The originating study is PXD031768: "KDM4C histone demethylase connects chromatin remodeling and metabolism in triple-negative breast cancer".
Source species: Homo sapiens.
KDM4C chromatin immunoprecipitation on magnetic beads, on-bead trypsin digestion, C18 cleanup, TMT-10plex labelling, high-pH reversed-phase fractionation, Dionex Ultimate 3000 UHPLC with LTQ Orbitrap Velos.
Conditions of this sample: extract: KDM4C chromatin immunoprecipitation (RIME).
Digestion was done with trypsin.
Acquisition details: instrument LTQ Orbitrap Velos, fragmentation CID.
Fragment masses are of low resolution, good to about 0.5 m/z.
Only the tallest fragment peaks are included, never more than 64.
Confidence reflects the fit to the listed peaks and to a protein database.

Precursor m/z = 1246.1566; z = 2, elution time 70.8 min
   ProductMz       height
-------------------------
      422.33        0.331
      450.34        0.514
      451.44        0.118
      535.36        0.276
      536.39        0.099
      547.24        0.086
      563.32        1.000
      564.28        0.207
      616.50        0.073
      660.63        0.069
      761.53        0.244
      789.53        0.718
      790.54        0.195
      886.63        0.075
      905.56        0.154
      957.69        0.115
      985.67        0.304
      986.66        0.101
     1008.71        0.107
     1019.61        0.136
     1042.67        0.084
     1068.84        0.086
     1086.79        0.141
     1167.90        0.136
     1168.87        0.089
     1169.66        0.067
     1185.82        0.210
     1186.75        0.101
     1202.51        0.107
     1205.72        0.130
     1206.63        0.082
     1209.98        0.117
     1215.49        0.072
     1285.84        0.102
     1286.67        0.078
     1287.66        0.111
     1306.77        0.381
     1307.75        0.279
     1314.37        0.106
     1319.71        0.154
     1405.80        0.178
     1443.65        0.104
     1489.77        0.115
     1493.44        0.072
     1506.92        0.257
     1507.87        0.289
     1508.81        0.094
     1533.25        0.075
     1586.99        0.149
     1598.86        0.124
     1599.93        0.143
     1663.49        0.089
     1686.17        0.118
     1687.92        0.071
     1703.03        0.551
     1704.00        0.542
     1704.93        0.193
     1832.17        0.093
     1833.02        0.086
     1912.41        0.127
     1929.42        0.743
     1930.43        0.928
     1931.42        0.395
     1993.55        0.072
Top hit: [TMT6plex]-GYLPEPVTVTWNSGTLTN[Deamidated]GVR
Reliability: 90%
Mods: a TMT 6/10/11-plex tag on the N-terminus and deamidation on N18 | Elemental formula: C109[13C]4H176N27[15N]O35 | Calculated mass: 2490.2957 Da | Precursor mass error: +1.2 ppm | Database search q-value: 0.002 | Measured neutral mass: 2490.299 Da
Fragment annotation: a2 at 422.33 | b2 at 450.34 | b2 isotope at 451.44 | a3 at 535.36 | b3 at 563.32 | b3 isotope at 564.28 | y7 at 761.53 | b5 at 789.53 | b5 isotope at 790.54 | b6 at 886.63 | y9 at 905.56 | a7 at 957.69 | b7 at 985.67 | b7 isotope at 986.66 | y10 at 1019.61 | b8-H2O at 1068.84 | b8 at 1086.79 | b9-H2O at 1167.90 | b9-H2O isotope at 1168.87 | b9 at 1185.82 | b9 isotope at 1186.75 | y11 at 1205.72 | y11 isotope at 1206.63 | y12 at 1306.77 | y12 isotope at 1307.75 | y13 at 1405.80 | y14-NH3 at 1489.77 | y14 at 1506.92 | y14 isotope at 1507.87 | b12 at 1586.99 | y16 at 1703.03 | y16 isotope at 1704.00 | y17 or b15 at 1832.17